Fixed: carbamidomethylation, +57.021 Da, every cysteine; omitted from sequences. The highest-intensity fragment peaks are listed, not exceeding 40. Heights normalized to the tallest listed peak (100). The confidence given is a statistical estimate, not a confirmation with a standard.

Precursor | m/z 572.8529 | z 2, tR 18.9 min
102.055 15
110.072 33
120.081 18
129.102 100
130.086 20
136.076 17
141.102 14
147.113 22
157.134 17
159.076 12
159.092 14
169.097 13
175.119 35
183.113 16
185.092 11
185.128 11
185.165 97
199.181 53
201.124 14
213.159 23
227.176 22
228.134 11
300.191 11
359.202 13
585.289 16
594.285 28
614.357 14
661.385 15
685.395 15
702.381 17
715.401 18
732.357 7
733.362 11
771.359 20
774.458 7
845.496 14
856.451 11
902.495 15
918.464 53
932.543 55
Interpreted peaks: [(102.055, "immonium E"), (129.102, "y1-H2O"), (130.086, "y1-NH3"), (147.113, "y1"), (185.165, "a2"), (213.159, "b2"), (300.191, "b3"), (661.385, "y6"), (774.458, "y7"), (845.496, "y8"), (932.543, "y9")]
Match: VISALAEVSKK
Conf.: 0.99
Modifications: none
Molecular formula: C51H93N13O16
Mass error: +4.3 ppm
Share of listed intensity explained: 41%
Observed mass: 1143.691 Da

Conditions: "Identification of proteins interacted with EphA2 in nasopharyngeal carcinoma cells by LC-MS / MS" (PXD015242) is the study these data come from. Organism of origin: Homo sapiens. The study sought proteins that interact with the receptor tyrosine kinase EphA2 in nasopharyngeal carcinoma cells. EphA2 complexes were co-immunoprecipitated from 5-8F cell lysates, resolved by SDS-PAGE, and the whole lane was cut into bands of different molecular weight; each band was analysed by LC-MS/MS in three replicates. The proteins had been digested by trypsin. Tandem mass spectra were obtained on Q Exactive by means of HCD fragmentation.